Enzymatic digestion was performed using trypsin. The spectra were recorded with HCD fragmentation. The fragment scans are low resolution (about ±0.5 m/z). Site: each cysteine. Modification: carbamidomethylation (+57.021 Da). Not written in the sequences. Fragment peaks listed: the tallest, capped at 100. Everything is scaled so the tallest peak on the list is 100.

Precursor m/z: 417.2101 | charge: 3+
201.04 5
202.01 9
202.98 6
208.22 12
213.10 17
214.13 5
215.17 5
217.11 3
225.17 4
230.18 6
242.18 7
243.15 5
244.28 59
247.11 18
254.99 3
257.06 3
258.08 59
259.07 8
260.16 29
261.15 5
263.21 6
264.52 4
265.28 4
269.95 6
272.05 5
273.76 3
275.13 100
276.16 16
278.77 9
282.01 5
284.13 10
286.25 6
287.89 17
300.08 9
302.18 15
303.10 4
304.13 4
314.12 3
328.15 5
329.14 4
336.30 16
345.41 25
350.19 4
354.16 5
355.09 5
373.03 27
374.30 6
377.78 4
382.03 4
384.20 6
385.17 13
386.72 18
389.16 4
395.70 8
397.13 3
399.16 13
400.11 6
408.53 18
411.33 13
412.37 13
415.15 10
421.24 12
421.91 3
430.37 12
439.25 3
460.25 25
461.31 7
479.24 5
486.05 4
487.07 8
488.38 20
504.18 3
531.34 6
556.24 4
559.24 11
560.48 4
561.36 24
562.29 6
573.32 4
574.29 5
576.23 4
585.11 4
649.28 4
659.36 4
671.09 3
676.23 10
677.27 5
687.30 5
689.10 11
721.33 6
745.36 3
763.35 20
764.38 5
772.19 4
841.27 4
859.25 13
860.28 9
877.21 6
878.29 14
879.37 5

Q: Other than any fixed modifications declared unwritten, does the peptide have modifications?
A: No, there is none to report.

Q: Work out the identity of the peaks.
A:
mz,ion
260.16,y2
460.25,y4
561.36,y5
676.23,y6
763.35,y7
878.29,y8
488.38,y9²⁺
275.13,b2
244.28,b4²⁺
574.29,b5
287.89,b5²⁺
689.10,b6
345.41,b6²⁺
395.70,b7²⁺
877.21,b8
278.77,b5-H2O²⁺
336.30,b6-H2O²⁺
386.72,b7-H2O²⁺
859.25,b8-H2O
247.11,a2
411.33,precursor-H2O³⁺
461.31,y4+i
562.29,y5+i
677.27,y6+i
764.38,y7+i
860.28,b8-H2O+i
879.37,y8+i

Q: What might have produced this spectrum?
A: HHPDSDTSLLK
Reliability: 0.99
Competing matches: none in contention

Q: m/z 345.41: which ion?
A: For m/z 345.41, the assignment is b6²⁺: the first 6 residues (HHPDSD), charge 2+.